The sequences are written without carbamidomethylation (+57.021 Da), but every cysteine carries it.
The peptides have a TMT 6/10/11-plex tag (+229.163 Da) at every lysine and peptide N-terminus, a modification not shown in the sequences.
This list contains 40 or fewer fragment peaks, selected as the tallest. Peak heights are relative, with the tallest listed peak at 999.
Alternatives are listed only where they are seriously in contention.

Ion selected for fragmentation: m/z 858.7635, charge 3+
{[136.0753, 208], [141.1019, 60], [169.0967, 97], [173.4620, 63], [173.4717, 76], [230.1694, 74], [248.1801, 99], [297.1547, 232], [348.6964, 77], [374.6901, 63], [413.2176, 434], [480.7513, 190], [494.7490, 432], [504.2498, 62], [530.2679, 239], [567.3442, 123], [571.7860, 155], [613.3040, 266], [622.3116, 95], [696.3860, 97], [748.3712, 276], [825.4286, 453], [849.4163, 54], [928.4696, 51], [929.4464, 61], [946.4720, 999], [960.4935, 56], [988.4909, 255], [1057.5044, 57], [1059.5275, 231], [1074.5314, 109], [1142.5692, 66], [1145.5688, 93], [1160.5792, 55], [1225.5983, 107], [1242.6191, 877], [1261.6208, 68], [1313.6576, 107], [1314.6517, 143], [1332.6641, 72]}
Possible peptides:
1. HTVEEYATTAPAQPTPFSQNR	confident, 99%
Modifications: only the fixed ones
Chemical formula: C110[13C]4H173N30[15N]O37
Precursor mass error: -1.0 ppm
Intensity explained: 94%
Source protein: Chromatin modification-related protein (CTHT_0006750, G0RYH9)
Location: 182-202
Measured neutral mass: 2573.269 Da
Order not fixed by the main ion series: H1-V3, P16-F17, S18-R21
Marked peaks:
946.4720  y(8)
1242.6191  y(11)
825.4286  b(5)
413.2176  b(5)^2+
494.7490  b(6)^2+
748.3712  y(6)
613.3040  y(11)-NH3^2+
988.4909  b(6)
530.2679  b(7)^2+
297.1547  internal PAQ
1059.5275  b(7)
136.0753  immonium Y
571.7860  b(8)-H2O^2+
1314.6517  b(10)-H2O
567.3442  b(3)
1074.5314  y(9)
1313.6576  y(12)
1225.5983  y(11)-NH3
169.0967  internal AP
696.3860  b(4)
622.3116  b(9)-H2O^2+
1145.5688  y(10)
348.6964  b(4)^2+
230.1694  tag ion
1332.6641  b(10)
1261.6208  b(9)
1142.5692  b(8)-H2O
374.6901  y(6)^2+
504.2498  y(4)
929.4464  y(8)-NH3
141.1019  internal AP-CO
1057.5044  y(9)-NH3
960.4935  a(6)
1160.5792  b(8)
849.4163  y(7)
928.4696  y(8)-H2O

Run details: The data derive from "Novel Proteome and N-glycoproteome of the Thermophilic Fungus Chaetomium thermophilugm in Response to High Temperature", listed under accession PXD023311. Sample source (organism): Thermochaetoides thermophila. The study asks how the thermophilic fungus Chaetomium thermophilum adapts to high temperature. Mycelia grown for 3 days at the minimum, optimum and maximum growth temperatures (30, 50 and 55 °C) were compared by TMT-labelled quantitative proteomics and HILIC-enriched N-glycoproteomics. Experimental condition: strain: CGMCC 3.17990; material: mycelium; medium: CCM medium; time: 3 days growth; temperature: 30, 50 and 55 °C mixed in one TMT set; fraction: 17. Protease used: trypsin. Acquired on Q Exactive Plus with HCD.